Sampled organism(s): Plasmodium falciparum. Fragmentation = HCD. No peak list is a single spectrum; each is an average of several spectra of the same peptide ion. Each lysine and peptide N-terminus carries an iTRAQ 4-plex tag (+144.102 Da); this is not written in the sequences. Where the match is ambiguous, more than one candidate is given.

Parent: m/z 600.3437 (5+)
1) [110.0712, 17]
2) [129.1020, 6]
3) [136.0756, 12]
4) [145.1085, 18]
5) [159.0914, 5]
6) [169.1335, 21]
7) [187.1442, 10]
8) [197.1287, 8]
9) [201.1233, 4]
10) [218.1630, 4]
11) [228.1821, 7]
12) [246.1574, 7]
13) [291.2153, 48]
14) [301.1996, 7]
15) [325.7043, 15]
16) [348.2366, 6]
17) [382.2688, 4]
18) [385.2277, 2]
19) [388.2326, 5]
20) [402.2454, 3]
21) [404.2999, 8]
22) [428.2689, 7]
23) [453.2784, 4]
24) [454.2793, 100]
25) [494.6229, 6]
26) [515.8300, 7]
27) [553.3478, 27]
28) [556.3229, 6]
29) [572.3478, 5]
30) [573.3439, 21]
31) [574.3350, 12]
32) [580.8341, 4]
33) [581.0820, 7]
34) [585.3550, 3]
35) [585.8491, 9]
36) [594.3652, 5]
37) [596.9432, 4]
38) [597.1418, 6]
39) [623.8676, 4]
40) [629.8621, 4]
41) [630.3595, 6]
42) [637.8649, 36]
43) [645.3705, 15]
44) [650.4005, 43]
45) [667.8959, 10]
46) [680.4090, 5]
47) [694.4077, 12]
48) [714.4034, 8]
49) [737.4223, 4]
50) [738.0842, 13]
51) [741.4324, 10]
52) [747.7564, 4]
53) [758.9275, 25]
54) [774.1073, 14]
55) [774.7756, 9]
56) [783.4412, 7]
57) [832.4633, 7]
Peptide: TISQALKDELEFFQKHPVYK
Confidence in the match: 99%
Could also be: -
Mods: only the fixed ones; Elemental formula: C129[13C]12H221N31[15N]4O36; Monoisotopic mass: 2996.6822 Da; Intensity explained: 78%; Bond coverage: 14 of 19; Order not fixed by the main ion series: I2-Q4, L6-K7, Q14-H16
Assignments:
1) [110.0712, 17] imm. H
2) [129.1020, 6] n/a
3) [136.0756, 12] imm. Y
4) [145.1085, 18] cleaved tag
5) [159.0914, 5] n/a
6) [169.1335, 21] int PV-CO
7) [187.1442, 10] n/a
8) [197.1287, 8] int PV
9) [201.1233, 4] int IS
10) [218.1630, 4] a1
11) [228.1821, 7] n/a
12) [246.1574, 7] b1
13) [291.2153, 48] y1
14) [301.1996, 7] n/a
15) [325.7043, 15] y4++
16) [348.2366, 6] n/a
17) [382.2688, 4] n/a
18) [385.2277, 2] n/a
19) [388.2326, 5] int KD
20) [402.2454, 3] n/a
21) [404.2999, 8] n/a
22) [428.2689, 7] n/a
23) [453.2784, 4] n/a
24) [454.2793, 100] y2
25) [494.6229, 6] y9+++
26) [515.8300, 7] b7++
27) [553.3478, 27] y3
28) [556.3229, 6] b4-H2O
29) [572.3478, 5] int ALKD
30) [573.3439, 21] b8++
31) [574.3350, 12] b4
32) [580.8341, 4] n/a
33) [581.0820, 7] n/a
34) [585.3550, 3] n/a
35) [585.8491, 9] y7-NH3++
36) [594.3652, 5] y7++
37) [596.9432, 4] precursor-NH3^5
38) [597.1418, 6] precursor-NH3^5 isotope
39) [623.8676, 4] n/a
40) [629.8621, 4] n/a
41) [630.3595, 6] int LKDE
42) [637.8649, 36] b9++
43) [645.3705, 15] b5
44) [650.4005, 43] y4
45) [667.8959, 10] y8++
46) [680.4090, 5] n/a
47) [694.4077, 12] b10++
48) [714.4034, 8] n/a
49) [737.4223, 4] n/a
50) [738.0842, 13] n/a
51) [741.4324, 10] y9++
52) [747.7564, 4] n/a
53) [758.9275, 25] b11++
54) [774.1073, 14] n/a
55) [774.7756, 9] n/a
56) [783.4412, 7] b16+++
57) [832.4633, 7] b12++